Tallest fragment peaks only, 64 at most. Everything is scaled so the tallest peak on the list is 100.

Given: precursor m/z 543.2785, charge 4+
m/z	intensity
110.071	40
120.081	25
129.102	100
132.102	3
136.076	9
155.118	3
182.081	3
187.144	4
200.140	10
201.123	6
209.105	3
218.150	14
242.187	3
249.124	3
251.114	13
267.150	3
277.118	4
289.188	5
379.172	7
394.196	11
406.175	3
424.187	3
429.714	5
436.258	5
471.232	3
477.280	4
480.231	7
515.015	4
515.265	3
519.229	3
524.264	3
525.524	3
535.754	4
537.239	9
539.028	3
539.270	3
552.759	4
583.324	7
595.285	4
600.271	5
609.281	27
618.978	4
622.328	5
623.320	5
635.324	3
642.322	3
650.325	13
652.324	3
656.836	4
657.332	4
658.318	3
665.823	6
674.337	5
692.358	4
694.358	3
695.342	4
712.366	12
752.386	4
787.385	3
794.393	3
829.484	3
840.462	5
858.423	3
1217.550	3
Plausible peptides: {"[Acetyl]-AHQTGIHATEELKEFFAKA": 0.99}
Modified residues: acetylation on the N-terminus | Molecular formula: C98H148N26O30 | Calculated monoisotopic mass: 2169.0855 Da | Error: -0.3 ppm | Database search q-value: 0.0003 | Measured neutral mass: 2169.085 Da | Residues whose order the peaks leave open: T4-G5, T9-E11
Identified fragments: 110.071 imm(H), 120.081 imm(F), 200.140 y2-H2O+, 201.123 y2-NH3+, 209.105 int(HA), 218.150 y2+, 242.187 int(LK), 249.124 int(EF-CO), 251.114 b2+, 277.118 int(EF), 289.188 y3+, 379.172 b3+, 394.196 b7++, 406.175 int(EFF-H2O), 424.187 int(EFF), 429.714 b8++, 436.258 y4+, 471.232 b9-H2O++, 477.280 y8++, 515.015 y18++++, 515.265 y18++++ isotope, 519.229 b5-H2O+, 535.754 b10-H2O++, 537.239 b5+, 583.324 y5+, 600.271 b11-H2O++, 609.281 b11++, 622.328 a6+, 650.325 b6+, 665.823 b12++, 692.358 y12++, 694.358 b18+++, 695.342 y6-NH3+, 712.366 y6+, 787.385 b7+, 794.393 b14++, 840.462 y7+, 858.423 b8+, 1217.550 b11+

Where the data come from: The study covers Escherichia coli and Homo sapiens. The peptides went into the measurement without being digested by a protease. MS instrument: Orbitrap Exploris 480 | fragmentation: HCD.